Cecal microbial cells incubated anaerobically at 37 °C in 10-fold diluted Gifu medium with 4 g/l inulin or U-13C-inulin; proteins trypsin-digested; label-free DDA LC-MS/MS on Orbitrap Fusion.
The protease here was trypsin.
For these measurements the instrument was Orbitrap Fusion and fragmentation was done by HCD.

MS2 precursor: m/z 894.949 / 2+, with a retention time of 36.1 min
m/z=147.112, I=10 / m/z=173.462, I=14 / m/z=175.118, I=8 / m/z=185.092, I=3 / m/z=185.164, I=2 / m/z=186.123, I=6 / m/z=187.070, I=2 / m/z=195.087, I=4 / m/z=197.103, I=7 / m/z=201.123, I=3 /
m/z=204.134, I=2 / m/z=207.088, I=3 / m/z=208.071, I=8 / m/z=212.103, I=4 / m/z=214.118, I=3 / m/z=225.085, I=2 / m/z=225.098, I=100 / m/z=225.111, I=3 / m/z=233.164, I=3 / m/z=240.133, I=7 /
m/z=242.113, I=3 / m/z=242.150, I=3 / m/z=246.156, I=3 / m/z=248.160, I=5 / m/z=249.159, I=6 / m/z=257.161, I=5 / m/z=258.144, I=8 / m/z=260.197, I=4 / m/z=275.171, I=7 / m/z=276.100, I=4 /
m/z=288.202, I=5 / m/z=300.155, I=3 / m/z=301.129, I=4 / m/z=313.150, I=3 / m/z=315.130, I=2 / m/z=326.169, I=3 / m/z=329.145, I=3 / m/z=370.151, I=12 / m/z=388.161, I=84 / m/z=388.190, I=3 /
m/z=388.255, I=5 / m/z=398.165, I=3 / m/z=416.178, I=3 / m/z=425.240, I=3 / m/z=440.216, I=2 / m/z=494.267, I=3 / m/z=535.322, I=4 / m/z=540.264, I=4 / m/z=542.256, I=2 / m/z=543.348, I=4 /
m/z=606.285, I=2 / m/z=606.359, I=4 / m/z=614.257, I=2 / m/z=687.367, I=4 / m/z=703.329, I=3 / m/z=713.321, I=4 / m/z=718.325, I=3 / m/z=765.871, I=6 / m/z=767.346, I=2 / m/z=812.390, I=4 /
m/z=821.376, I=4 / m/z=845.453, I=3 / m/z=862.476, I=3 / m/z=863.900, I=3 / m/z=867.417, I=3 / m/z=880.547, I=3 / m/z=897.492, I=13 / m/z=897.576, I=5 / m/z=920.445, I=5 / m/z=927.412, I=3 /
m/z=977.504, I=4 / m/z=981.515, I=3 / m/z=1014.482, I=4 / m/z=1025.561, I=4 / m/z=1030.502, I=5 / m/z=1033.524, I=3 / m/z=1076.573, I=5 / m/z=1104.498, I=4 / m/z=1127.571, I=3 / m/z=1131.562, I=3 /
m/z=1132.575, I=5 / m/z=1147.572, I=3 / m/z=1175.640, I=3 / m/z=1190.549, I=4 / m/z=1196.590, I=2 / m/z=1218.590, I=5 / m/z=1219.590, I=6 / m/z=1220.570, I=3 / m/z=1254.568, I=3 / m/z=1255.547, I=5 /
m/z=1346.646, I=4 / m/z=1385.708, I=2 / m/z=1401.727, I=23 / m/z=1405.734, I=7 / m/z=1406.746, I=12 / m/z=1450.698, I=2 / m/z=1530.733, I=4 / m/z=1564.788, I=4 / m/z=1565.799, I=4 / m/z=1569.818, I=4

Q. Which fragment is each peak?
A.
m/z 147.112: y1 +K
m/z 275.171: y2 +Q
m/z 388.255: y3 +I
m/z 535.322: y4 +F
m/z 606.359: y5 +A
m/z 862.476: y7 +QQ
m/z 977.504: y8 +D
m/z 1076.573: y9 +V
m/z 1175.640: y10 +V
m/z 1401.727: y12 +PE
m/z 1564.788: y13 +Y
m/z 225.098: b2 +SH
m/z 388.161: b3 +Y
m/z 614.257: b5 +PE
m/z 713.321: b6 +V
m/z 812.390: b7 +V
m/z 927.412: b8 +D
m/z 1254.568: b11 +QQA
m/z 257.161: y2-H2O
m/z 258.144: y2-NH3
m/z 845.453: y7-NH3
m/z 207.088: b2-H2O
m/z 370.151: b3-H2O
m/z 197.103: a2
m/z 242.150: int IQ
m/z 301.129: int HY
m/z 326.169: int PEV
m/z 425.240: int PEVV
m/z 540.264: int PEVVD
m/z 1565.799: y13 M+1

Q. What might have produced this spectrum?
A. SHYPEVVDQQAFIQK [confident]

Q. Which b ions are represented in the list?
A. b2, b3, b5, b6, b7, b8 and b11.

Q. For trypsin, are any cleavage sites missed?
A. Missed sites: 0.